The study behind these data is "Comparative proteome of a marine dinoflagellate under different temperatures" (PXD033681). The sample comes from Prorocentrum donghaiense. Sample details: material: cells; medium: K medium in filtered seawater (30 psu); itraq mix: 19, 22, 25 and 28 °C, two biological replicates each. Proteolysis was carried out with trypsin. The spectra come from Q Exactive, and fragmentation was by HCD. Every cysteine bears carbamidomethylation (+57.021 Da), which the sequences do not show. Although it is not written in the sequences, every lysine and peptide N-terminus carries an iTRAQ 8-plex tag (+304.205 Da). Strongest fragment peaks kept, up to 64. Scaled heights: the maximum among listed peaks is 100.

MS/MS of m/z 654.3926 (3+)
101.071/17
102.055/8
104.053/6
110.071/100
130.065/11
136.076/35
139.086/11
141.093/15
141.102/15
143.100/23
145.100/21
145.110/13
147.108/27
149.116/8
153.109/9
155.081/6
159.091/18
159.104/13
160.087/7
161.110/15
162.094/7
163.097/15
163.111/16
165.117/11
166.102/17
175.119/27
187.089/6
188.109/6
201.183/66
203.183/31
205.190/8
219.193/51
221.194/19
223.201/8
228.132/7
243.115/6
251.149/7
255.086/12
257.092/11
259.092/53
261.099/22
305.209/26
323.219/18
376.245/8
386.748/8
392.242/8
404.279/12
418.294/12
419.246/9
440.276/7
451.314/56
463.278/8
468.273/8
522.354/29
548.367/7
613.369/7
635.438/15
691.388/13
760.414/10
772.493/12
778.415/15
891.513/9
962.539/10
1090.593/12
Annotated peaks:
ion	m/z
y1	451.314
y2	522.354
y3	635.438
y4	772.493
y4++	386.748
b1	392.242
b2	463.278
b4	691.388
b5	778.415
b6	891.513
b7	962.539
b8	1090.593
b5-H2O	760.414
a3	548.367
imm(Q)	101.071
imm(H)	110.071
tag ion	305.209
Likeliest peptide: SALDSLAQVHLAK (confident)
PTMs: only the fixed ones; Elemental formula: C73[13C]14H149N23[15N]2O25; Theoretical neutral mass: 1960.1567 Da; Share of listed intensity explained: 32%; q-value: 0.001; Protein match: Uncharacterized protein (PCOR1329_LOCUS32744, A0ABN9SV40); Position in protein: 119-131